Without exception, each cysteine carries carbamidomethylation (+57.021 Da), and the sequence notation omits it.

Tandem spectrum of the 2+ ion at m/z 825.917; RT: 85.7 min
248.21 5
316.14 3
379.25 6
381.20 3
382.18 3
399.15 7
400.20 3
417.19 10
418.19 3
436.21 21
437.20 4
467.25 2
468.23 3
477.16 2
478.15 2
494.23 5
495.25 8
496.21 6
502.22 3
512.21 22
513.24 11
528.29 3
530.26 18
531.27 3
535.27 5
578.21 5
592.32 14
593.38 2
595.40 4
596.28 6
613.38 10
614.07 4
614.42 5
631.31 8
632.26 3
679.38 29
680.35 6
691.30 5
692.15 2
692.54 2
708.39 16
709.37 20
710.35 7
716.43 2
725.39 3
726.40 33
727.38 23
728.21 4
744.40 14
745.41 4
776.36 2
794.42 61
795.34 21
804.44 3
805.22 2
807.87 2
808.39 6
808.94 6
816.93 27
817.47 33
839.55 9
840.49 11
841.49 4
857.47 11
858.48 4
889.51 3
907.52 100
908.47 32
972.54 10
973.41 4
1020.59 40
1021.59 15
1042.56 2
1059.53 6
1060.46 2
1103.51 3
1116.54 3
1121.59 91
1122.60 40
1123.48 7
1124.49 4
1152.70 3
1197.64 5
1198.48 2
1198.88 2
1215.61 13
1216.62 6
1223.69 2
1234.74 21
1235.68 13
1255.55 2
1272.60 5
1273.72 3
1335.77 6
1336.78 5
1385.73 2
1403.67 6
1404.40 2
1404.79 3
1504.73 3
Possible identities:
1) SNNTLTIIDSGVGMTK (confidence 99%)
Mods: none; Molecular formula: C68H119N19O26S; Calculated monoisotopic mass: 1649.8294 Da; Share of listed intensity explained: 78%; Bonds covered: 14 of 15; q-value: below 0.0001; Neutral mass: 1649.819 Da
Identified fragments: 248.21: y2, 316.14: b3, 379.25: y3, 399.15: b4-H2O, 417.19: b4, 436.21: y4, 437.20: y4 isotope, 502.22: a5, 512.21: b5-H2O, 530.26: b5, 531.27: b5 isotope, 535.27: y5, 592.32: y6, 593.38: y6 isotope, 613.38: b6-H2O, 631.31: b6, 632.26: b6 isotope, 679.38: y7, 680.35: y7 isotope, 716.43: a7, 725.39: y14++, 726.40: b7-H2O, 744.40: b7, 745.41: b7 isotope, 776.36: y8-H2O, 794.42: y8, 795.34: y8 isotope, 816.93: prec-H2O++, 839.55: b8-H2O, 840.49: b8-NH3, 841.49: b8-NH3 isotope, 857.47: b8, 858.48: b8 isotope, 889.51: y9-H2O, 907.52: y9, 908.47: y9 isotope, 972.54: b9, 973.41: b9 isotope, 1020.59: y10, 1021.59: y10 isotope, 1042.56: b10-NH3, 1059.53: b10, 1060.46: b10 isotope, 1103.51: y11-H2O, 1116.54: b11, 1121.59: y11, 1122.60: y11 isotope, 1197.64: b12-H2O, 1198.48: b12-H2O isotope, 1215.61: b12, 1234.74: y12, 1235.68: y12 isotope, 1255.55: b13-NH3, 1272.60: b13, 1273.72: b13 isotope, 1335.77: y13, 1336.78: y13 isotope, 1385.73: b14-H2O, 1403.67: b14, 1504.73: b15

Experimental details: The sample derives from Prymnesium parvum. Sample details: strain: 12B1; material: lyophilized cell pellet; extract: tryptic peptides (urea/SDS lysate). The sample was digested using trypsin. The peptide ions were fragmented by CID; the mass spectrometer was Orbitrap Fusion. Fragment masses are of low resolution, good to about 0.5 m/z.